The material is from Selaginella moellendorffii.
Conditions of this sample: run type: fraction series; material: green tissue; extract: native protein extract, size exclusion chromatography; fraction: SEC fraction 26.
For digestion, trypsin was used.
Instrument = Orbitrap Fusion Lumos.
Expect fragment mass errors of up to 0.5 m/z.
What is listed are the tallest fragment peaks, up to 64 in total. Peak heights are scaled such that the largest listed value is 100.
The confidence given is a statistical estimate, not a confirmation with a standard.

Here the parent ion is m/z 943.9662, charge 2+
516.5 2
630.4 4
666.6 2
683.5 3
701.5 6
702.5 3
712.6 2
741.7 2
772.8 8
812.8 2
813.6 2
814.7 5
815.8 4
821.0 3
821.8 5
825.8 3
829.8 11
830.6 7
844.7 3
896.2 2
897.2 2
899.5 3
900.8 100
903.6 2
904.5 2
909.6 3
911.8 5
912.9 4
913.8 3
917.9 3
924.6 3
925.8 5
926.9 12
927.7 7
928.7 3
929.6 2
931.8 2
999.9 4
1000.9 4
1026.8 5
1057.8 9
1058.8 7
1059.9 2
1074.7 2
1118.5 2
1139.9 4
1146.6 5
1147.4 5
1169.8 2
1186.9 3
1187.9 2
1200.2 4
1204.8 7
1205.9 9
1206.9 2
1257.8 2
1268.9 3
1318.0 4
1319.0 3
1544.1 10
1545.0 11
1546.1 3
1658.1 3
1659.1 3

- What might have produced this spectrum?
  - TQNPELFNELANGQSPK - secure, 99%

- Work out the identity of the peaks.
  516.5 -> y5+; 630.4 -> y6+; 666.6 -> b6-NH3+; 701.5 -> y7+; 702.5 -> y7+ iso1; 814.7 -> y8+; 829.8 -> y15++; 925.8 -> y9-H2O+; 926.9 -> b8-H2O+ or y9-NH3+; 1057.8 -> y10+; 1058.8 -> y10+ iso1; 1169.8 -> b10-NH3+; 1204.8 -> y11+; 1257.8 -> b11+; 1544.1 -> y14+; 1545.0 -> y14+ iso1; 1658.1 -> y15+; 1659.1 -> y15+ iso1

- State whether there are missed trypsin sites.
  No missed sites.

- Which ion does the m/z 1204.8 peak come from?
  The peak at m/z 1204.8 comes from y11+, that is, the last 11 residues (FNELANGQSPK), charge 1+.